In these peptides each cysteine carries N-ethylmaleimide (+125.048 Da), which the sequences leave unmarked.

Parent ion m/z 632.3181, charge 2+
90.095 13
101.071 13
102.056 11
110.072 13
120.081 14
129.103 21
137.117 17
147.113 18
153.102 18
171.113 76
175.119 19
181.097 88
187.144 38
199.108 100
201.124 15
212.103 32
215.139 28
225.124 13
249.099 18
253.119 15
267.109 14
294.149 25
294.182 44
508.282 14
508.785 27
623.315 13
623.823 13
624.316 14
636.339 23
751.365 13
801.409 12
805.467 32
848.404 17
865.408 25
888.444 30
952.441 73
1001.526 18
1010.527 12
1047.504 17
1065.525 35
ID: [Delta:H(2)C(2)]-ATISNDGATIM[Oxidation]K 80%; or anything else 20%
Observed mass: 1262.622 Da
Interpreted peaks:
b2: 199.108
b2-H2O: 181.097
a2: 171.113
y9: 952.441
b3-H2O: 294.182
int TI-CO: 187.144
y10: 1065.525
y9-CH4SO: 888.444
int TI: 215.139
y2: 294.149
y8: 865.408
y6: 636.339
y1-H2O: 129.103
y1: 147.113
y10-CH4SO: 1001.526
int IS: 201.124
y4: 508.282
y7: 751.365
prec-H2O++: 623.315
y8-CH4SO: 801.409

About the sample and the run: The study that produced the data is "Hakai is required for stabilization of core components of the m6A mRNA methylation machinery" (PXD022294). Taxonomy: Drosophila melanogaster. Recorded for this sample: strain: S2R+; material: cells; silac mix: Hakai knockdown (heavy) vs lacZ control knockdown (light), forward. Protease used: trypsin. Instrument: Q Exactive Plus (fragmentation by HCD).